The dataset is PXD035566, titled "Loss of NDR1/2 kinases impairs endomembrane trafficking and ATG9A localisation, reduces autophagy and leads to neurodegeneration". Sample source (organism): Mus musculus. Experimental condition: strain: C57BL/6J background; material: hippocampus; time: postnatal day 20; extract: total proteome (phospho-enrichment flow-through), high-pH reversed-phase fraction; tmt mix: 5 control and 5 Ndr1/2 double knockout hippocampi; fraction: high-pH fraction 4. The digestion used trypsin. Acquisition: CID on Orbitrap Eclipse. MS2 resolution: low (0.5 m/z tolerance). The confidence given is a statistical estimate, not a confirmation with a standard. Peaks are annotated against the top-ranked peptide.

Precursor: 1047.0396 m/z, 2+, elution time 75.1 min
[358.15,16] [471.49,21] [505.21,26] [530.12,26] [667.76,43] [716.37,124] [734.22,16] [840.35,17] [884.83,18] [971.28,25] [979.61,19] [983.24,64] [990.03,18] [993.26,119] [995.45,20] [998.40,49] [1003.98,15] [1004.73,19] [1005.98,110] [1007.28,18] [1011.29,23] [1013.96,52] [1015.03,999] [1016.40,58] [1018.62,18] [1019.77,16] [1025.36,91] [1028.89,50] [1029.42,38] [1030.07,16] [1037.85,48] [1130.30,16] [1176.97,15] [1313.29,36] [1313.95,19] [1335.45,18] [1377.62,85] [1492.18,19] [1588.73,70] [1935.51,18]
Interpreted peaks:
530.12  y3 +GPK[+229.1629]
716.37  y5 +GE
1588.73  y13
505.21  b2 +[+229.1629]-QM[+15.9949]
971.28  b7
1377.62  b10 +TW[+3.9949]D
1037.85  parent-H2O^2
Leading candidate: [+229.1629]-QM[+15.9949]PGVNVTW[+3.9949]DGEGPK[+229.1629], speculative, 35%
Measured neutral mass: 2092.065 Da